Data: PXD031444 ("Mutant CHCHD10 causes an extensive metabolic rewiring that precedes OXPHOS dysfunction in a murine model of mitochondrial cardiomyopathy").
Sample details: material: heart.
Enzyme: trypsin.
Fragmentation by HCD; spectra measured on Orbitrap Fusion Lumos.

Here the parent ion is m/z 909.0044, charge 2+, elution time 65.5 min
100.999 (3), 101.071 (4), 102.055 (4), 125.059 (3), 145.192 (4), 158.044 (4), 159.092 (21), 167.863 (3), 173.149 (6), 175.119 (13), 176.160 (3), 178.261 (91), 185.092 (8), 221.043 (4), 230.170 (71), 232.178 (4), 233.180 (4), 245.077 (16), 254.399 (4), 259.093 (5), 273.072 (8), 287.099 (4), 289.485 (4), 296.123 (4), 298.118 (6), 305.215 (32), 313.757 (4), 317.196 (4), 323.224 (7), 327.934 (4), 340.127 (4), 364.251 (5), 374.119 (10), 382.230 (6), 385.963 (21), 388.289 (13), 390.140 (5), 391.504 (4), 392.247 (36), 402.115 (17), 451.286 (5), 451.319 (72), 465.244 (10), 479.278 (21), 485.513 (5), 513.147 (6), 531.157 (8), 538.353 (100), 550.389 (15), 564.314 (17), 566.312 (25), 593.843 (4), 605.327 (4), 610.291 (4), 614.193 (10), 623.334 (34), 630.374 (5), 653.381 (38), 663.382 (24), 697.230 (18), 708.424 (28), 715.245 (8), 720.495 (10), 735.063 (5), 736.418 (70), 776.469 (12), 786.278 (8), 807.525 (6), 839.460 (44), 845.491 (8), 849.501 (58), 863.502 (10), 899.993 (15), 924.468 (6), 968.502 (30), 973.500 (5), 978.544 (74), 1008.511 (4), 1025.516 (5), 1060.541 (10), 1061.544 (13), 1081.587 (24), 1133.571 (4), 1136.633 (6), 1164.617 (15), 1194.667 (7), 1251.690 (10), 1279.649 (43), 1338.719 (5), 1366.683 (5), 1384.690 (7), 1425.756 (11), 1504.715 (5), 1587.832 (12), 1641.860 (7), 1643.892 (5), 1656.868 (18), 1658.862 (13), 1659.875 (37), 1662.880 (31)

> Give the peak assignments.
451.32 -> y1 | 538.35 -> y2 | 653.38 -> y3 | 839.46 -> y4 | 968.50 -> y5 | 1081.59 -> y6 | 1194.67 -> y7 | 1251.69 -> y8 | 1338.72 -> y9 | 1425.76 -> y10 | 392.25 -> b1 | 479.28 -> b2 | 566.31 -> b3 | 623.33 -> b4 | 736.42 -> b5 | 849.50 -> b6 | 978.54 -> b7 | 1164.62 -> b8 | 1279.65 -> b9 | 1366.68 -> b10 | 605.33 -> b4-H2O | 364.25 -> a1 | 451.29 -> a2 | 708.42 -> a5 | 1136.63 -> a8 | 899.99 -> precursor-H2O^2 | 102.06 -> imm. E | 159.09 -> imm. W | 305.22 -> intact tag

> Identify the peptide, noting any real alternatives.
(+304.21)-SSSGLLEWDSK(+304.21) [high, 99%]

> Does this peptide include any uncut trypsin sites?
No missed sites.

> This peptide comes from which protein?
Heterogeneous nuclear ribonucleoprotein L (Hnrnpl, Q8R081), residues 539 to 549.

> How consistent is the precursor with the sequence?
m/z calculated: 909.0005. Resulting error: +4.3 ppm.